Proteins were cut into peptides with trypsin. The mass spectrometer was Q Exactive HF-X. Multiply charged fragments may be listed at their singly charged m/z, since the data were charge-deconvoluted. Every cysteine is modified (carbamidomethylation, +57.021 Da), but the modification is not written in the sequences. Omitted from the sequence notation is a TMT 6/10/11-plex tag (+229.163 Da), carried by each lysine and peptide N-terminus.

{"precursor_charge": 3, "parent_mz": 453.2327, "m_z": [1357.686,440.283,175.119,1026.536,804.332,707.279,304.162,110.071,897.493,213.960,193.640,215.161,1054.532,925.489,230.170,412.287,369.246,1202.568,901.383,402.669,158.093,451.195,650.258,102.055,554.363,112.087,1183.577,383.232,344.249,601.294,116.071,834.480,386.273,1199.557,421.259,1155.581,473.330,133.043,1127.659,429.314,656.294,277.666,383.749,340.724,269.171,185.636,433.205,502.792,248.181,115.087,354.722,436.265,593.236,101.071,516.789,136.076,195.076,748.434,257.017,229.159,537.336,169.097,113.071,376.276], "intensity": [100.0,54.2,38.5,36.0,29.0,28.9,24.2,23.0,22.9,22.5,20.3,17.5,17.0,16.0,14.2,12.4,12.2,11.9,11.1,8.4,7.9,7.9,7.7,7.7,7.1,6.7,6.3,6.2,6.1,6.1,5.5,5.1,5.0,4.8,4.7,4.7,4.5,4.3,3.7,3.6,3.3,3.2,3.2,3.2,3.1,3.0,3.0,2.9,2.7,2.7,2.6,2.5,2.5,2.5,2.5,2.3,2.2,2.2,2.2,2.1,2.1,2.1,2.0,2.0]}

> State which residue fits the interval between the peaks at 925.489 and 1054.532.
A residue mass of 129.043, that of glutamate (E), matches the observed gap of 129.043.

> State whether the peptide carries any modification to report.
Negative.

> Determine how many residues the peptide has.
Number of residues: 10.

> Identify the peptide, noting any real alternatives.
#1 RAPPGGCEER	0.99

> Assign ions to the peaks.
y1 = 175.119; y2 = 304.162; y3 = 433.205; y4 = 593.236; y5 = 650.258; y6 = 707.279; y7 = 804.332; y7++ = 402.669; y8 = 901.383; y8++ = 451.195; b1 = 386.273; b1++ = 193.640; b2++ = 229.159; b3 = 554.363; b5++ = 354.722; b6++ = 383.232; b7 = 925.489; b8 = 1054.532; b9 = 1183.577; y1-NH3 = 158.093; b2-NH3 = 440.283; b3-NH3 = 537.336; b3-NH3++ = 269.171; b6-NH3 = 748.434; a2 = 429.314; a7 = 897.493; a8 = 1026.536; a9 = 1155.581; precursor = 1357.686; internal-AP = 169.097; imm(E) = 102.055; imm(R-NH3) = 112.087; imm(C(cam)) = 133.043; tag ion = 230.170

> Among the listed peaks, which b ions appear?
b1, b2, b3, b5, b6, b7, b8 and b9.

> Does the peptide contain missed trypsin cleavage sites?
1: after R1.

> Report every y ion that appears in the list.
y1, y2, y3, y4, y5, y6, y7 and y8.

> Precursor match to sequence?
Referenced to the computed m/z of 453.2330, the error is -0.6 ppm.